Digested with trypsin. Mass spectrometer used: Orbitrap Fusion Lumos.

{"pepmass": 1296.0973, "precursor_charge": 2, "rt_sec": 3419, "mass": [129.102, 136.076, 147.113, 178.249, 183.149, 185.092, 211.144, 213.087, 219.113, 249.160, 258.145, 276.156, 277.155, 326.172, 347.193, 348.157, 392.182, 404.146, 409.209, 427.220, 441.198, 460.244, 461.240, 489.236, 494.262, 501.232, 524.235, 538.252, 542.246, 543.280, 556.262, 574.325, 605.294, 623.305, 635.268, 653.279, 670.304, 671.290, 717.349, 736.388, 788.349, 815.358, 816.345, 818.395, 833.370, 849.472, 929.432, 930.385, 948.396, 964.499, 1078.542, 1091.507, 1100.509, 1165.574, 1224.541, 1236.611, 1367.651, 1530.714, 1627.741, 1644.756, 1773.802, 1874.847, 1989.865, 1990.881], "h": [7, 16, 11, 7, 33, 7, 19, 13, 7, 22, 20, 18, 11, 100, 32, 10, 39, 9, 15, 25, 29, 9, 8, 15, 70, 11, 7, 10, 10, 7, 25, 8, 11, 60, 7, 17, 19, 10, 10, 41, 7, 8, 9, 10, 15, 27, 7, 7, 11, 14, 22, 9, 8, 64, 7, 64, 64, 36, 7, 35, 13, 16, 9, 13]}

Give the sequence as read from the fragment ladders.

The precursor ion (m/z 1296.0973, charge 2+) has a neutral mass of 2590.180 Da.

Reading from the C-terminal end, the y series starts at water plus a proton (19.018):
y1 147.113: +128.095 = K
y2 276.156: +129.043 = E
y3 347.193: +71.037 = A
y4 494.262: +147.069 = F
y5 623.305: +129.043 = E
y6 736.388: +113.083 = L/I
y7 849.472: +113.084 = L/I
y8 964.499: +115.027 = D
y9 1078.542: +114.043 = N
y10 1165.574: +87.032 = S
y11 1236.611: +71.037 = A
y12 1367.651: +131.040 = M
y13 1530.714: +163.063 = Y
y14 1644.756: +114.042 = N
y15 1773.802: +129.046 = E
y16 1874.847: +101.045 = T
y17 1989.865: +115.018 = D
MH+ minus the last y ion: 601.32 = an open gap

b-ion series, N-terminus onward, starting at 1.007 (a proton):
b2 277.155: +276.148 = possibly L/I + Y
b3 392.182: +115.027 = D
b4 489.236: +97.054 = P
b6 717.349: +228.113 = possibly D + L/I, or E + V, or M + P
b7 818.395: +101.046 = T
b? 1224.541: +406.146 = an open gap

The complement of y 1989.865 lies 113.09 from b 489.236: L/I

What the steps support is <gap 276.148>DPLDTENYMASNDLLEFAEK; they leave the rest open. L is written for L/I.

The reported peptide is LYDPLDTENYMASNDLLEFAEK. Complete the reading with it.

Gap 276.148 -> LY (276.147)
The peptide's calculated mass is 2590.179 Da.

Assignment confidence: 99%
Fragment matches:
| m/z | ion |
|---|---|
| 326.17 | internal-DPL |
| 494.26 | y4 |
| 1367.65 | y12 |
| 1165.57 | y10 |
| 1236.61 | y11 |
| 623.31 | y5 |
| 736.39 | y6 |
| 392.18 | b3 |
| 1530.71 | y13 |
| 1644.76 | y14 |
| 183.15 | internal-PL-CO |
| 347.19 | y3 |
| 441.20 | internal-DPLD |
| 849.47 | y7 |
| 427.22 | internal-PLDT |
| 556.26 | internal-PLDTE |
| 249.16 | a2 |
| 1078.54 | y9 |
| 258.15 | y2-H2O |
| 670.30 | internal-PLDTEN |
| 211.14 | internal-PL |
| 276.16 | y2 |
| 136.08 | immonium Y |
| 1874.85 | y16 |
| 489.24 | b4 |
| 964.50 | y8 |
| 1773.80 | y15 |
| 213.09 | internal-DP |
| 1990.88 | y17 iso1 |
| 277.16 | b2 |
| 605.29 | y5-H2O |
| 147.11 | y1 |
| 348.16 | internal-EFA |
| 717.35 | b6 |
| 818.40 | b7 |
| 1989.87 | y17 |
| 1091.51 | y19-H2O^2+ |
| 1100.51 | y19^2+ |
| 461.24 | a4 |
| 129.10 | y1-H2O |
| 185.09 | internal-DP-CO |
| 1224.54 | b10 |
| 1627.74 | y14-NH3 |
| 219.11 | internal-FA |
| 929.43 | b8-H2O |